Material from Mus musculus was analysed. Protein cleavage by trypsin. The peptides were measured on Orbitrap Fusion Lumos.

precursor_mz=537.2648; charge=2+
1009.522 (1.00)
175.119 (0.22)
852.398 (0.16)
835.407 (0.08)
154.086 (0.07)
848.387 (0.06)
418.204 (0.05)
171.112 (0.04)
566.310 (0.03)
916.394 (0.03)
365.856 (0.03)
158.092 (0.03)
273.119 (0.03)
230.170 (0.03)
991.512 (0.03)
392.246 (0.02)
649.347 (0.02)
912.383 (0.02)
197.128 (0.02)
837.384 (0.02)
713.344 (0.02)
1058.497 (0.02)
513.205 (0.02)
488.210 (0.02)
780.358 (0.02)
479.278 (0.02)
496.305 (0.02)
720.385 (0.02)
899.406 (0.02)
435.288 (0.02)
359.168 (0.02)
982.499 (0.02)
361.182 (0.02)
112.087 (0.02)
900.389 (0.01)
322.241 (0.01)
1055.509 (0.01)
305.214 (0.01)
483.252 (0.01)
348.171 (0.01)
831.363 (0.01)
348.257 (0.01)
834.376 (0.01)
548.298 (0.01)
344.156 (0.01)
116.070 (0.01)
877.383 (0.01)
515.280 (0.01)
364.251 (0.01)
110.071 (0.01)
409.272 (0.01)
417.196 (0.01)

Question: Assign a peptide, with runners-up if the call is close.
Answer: [TMTpro]-SSSM[Oxidation]ADR [99%]

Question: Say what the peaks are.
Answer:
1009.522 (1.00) [none]
175.119 (0.22) [y1]
852.398 (0.16) [none]
835.407 (0.08) [b6-CH4SO]
154.086 (0.07) [none]
848.387 (0.06) [none]
418.204 (0.05) [none]
171.112 (0.04) [none]
566.310 (0.03) [b3]
916.394 (0.03) [none]
365.856 (0.03) [none]
158.092 (0.03) [y1-NH3]
273.119 (0.03) [y2-NH3]
230.170 (0.03) [none]
991.512 (0.03) [none]
392.246 (0.02) [b1]
649.347 (0.02) [b4-CH4SO]
912.383 (0.02) [none]
197.128 (0.02) [none]
837.384 (0.02) [none]
713.344 (0.02) [b4]
1058.497 (0.02) [none]
513.205 (0.02) [none]
488.210 (0.02) [none]
780.358 (0.02) [none]
479.278 (0.02) [b2]
496.305 (0.02) [none]
720.385 (0.02) [b5-CH4SO]
899.406 (0.02) [b6]
435.288 (0.02) [none]
359.168 (0.02) [none]
982.499 (0.02) [none]
361.182 (0.02) [y3]
112.087 (0.02) [imm R-NH3]
900.389 (0.01) [none]
322.241 (0.01) [none]
1055.509 (0.01) [none]
305.214 (0.01) [cleaved tag]
483.252 (0.01) [none]
348.171 (0.01) [none]
831.363 (0.01) [none]
348.257 (0.01) [none]
834.376 (0.01) [none]
548.298 (0.01) [b3-H2O]
344.156 (0.01) [y3-NH3]
116.070 (0.01) [none]
877.383 (0.01) [none]
515.280 (0.01) [none]
364.251 (0.01) [a1]
110.071 (0.01) [none]
409.272 (0.01) [none]
417.196 (0.01) [none]

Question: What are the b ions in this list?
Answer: b1, b2, b3, b4 and b6.